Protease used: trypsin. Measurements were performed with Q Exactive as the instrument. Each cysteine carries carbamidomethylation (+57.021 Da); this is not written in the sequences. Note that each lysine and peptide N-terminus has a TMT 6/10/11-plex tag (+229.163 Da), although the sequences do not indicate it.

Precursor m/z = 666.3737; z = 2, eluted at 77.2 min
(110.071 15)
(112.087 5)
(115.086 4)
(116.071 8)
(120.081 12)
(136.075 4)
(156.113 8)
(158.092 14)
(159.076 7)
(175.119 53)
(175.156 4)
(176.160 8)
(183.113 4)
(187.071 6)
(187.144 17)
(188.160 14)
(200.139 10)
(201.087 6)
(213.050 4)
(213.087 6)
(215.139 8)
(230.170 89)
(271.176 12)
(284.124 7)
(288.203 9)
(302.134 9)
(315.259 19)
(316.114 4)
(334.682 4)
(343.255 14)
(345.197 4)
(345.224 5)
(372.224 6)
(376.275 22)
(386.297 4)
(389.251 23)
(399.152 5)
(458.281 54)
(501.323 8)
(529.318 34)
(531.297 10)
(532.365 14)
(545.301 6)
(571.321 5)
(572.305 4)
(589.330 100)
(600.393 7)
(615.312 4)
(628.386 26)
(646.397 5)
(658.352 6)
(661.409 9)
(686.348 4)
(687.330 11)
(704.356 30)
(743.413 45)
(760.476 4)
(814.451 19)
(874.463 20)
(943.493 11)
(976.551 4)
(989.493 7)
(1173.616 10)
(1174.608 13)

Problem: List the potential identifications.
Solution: {"IDAVN(deam)AETIR": 0.99}

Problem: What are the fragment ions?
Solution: immonium R-NH3 (112.087) | y1-NH3 (158.092) | internal DA-CO (159.076) | y1 (175.119) | internal DA (187.071) | internal TI-CO (187.144) | internal AE (201.087) | internal TI (215.139) | intact tag (230.170) | y2-NH3 (271.176) | internal AET-H2O (284.124) | y2 (288.203) | internal AET (302.134) | a1 (315.259) | internal N(deam)AE (316.114) | b1 (343.255) | y3-NH3 (372.224) | y3 (389.251) | b2 (458.281) | a3 (501.323) | b3 (529.318) | y5-H2O (571.321) | y5-NH3 (572.305) | y5 (589.330) | a4 (600.393) | b4 (628.386) | y6-H2O (686.348) | y6-NH3 (687.330) | y6 (704.356) | b5 (743.413) | b6 (814.451) | y8 (874.463) | b7 (943.493) | y9 (989.493)

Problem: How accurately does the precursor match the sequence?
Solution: Calc. m/z 666.3720, error +2.5 ppm.